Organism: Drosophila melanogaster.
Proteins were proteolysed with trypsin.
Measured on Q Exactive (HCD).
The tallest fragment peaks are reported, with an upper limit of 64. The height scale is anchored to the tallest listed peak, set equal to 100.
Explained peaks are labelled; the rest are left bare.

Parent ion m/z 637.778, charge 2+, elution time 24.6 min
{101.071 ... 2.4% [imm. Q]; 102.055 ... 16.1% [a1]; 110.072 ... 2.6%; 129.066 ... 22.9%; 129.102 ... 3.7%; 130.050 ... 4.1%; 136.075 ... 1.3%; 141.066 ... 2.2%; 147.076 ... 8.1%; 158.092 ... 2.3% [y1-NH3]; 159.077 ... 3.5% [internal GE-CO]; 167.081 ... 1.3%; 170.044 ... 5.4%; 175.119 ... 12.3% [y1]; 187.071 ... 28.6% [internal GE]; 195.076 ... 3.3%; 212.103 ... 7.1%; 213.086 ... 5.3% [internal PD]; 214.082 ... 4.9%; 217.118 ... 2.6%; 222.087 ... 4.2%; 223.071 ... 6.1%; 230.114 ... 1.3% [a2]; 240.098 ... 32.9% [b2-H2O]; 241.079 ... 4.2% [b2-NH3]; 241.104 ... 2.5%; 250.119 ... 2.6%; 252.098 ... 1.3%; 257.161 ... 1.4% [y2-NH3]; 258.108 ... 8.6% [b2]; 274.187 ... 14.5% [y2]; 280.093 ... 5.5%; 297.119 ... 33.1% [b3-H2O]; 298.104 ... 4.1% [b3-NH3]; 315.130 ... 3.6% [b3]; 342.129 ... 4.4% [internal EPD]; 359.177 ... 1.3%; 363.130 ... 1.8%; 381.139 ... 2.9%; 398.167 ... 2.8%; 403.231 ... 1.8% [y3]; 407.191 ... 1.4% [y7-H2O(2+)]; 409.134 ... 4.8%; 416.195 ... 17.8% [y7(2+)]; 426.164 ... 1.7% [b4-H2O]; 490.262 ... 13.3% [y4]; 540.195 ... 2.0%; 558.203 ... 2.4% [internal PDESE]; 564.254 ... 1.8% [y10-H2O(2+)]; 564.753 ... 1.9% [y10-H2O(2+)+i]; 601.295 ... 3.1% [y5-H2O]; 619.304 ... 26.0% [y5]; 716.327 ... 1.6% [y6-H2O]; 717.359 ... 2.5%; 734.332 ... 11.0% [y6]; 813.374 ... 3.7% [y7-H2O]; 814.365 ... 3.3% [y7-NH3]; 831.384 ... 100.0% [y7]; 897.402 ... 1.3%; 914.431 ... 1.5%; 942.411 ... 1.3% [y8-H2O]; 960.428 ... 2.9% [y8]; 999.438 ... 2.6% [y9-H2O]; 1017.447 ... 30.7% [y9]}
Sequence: EQGEPDESEVR
Probability: 99%
Other contenders: n/a
Mods: none | Theoretical neutral mass: 1273.5422 Da | Share of listed intensity explained: 78% | Backbone bonds with an ion: 9 of 10 | Protein match: Probable RNA-binding protein CG14230 (CG14230, Q9VWD4) | Organism: Drosophila melanogaster | Neutral mass: 1273.541 Da | Order not fixed by the main ion series: E1-Q2